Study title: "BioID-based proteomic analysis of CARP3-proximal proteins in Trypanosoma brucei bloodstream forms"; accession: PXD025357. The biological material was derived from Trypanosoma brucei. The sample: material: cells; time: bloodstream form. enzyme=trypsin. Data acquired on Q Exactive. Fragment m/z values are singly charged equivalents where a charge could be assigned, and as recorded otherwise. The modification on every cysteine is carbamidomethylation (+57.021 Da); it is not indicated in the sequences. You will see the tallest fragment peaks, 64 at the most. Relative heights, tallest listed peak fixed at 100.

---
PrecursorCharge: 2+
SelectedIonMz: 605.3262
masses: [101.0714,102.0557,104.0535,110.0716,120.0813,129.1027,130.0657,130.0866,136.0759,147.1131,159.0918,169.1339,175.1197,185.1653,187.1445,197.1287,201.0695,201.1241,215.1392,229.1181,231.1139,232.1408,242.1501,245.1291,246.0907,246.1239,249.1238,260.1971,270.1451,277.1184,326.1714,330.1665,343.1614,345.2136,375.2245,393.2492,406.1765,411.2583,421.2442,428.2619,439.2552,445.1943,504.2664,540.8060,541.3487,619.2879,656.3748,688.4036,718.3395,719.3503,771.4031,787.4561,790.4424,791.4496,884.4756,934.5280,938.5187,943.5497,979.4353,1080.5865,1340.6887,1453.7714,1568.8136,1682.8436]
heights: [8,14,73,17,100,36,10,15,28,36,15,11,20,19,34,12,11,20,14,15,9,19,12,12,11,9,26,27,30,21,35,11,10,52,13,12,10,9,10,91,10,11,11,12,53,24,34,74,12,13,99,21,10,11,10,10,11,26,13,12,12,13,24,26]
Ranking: {"EHGVALVEDLK": "very likely"}
Modifications: none | Chemical formula: C53H88N14O18 | Matched intensity: 15% | Backbone bonds with an ion: 7 of 10 | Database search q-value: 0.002 | From protein: Syntaxin binding protein 1, putative (Tb09.160.0780, Q38FW1) | Position in protein: 62-72 | Protein's organism: Trypanosoma brucei | Precursor neutral mass: 1208.638 Da | Peptide ends: one end was not made by the enzyme
Annotated peaks: y1 (147.1131), y2 (260.1971), y3 (375.2245), y4 (504.2664), y7 (787.4561), y9 (943.5497), y10^2 (540.8060), y1-H2O (129.1027), y1-NH3 (130.0866), a1 (102.0557), imm. H (110.0716)